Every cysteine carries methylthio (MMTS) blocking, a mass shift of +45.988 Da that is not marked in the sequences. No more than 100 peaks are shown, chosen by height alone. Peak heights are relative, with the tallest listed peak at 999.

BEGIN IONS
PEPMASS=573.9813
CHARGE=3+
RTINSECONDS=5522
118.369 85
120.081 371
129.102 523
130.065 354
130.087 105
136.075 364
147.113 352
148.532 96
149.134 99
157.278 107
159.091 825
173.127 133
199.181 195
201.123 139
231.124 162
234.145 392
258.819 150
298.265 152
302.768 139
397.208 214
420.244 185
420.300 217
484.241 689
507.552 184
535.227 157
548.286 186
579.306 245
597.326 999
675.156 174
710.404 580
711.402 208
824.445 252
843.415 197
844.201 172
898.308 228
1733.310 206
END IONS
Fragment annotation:
| m/z | ion |
|---|---|
| 597.33 | b5 |
| 159.09 | immonium W |
| 484.24 | y4 |
| 710.40 | b6 |
| 129.10 | y1-H2O |
| 234.15 | y2 |
| 120.08 | immonium F |
| 136.08 | immonium Y |
| 147.11 | y1 |
| 824.45 | b7 |
| 579.31 | b5-H2O |
| 397.21 | y3 |
| 711.40 | b6 isotope |
| 201.12 | internal-SI |
| 173.13 | internal-SI-CO |
| 130.09 | y1-NH3 |
Ranking:
* KHFPSINWLISYSK	confident
Elemental formula: C83H122N20O20; Mass error: +4.4 ppm; Intensity explained: 65%; Bond coverage: 7 of 13; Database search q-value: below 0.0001; Protein match: H(+)-transporting two-sector ATPase (LOC103507511, A0A1S3CY29); Residues: 441-454; Species: Diaphorina citri; Measured neutral mass: 1718.922 Da

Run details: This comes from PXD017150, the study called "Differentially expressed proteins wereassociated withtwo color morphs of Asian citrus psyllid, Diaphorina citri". Source species: Diaphorina citri. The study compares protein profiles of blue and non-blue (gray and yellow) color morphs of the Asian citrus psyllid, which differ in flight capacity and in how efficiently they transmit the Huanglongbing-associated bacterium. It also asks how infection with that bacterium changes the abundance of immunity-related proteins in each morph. Proteins were digested with trypsin. MS used: Q Exactive.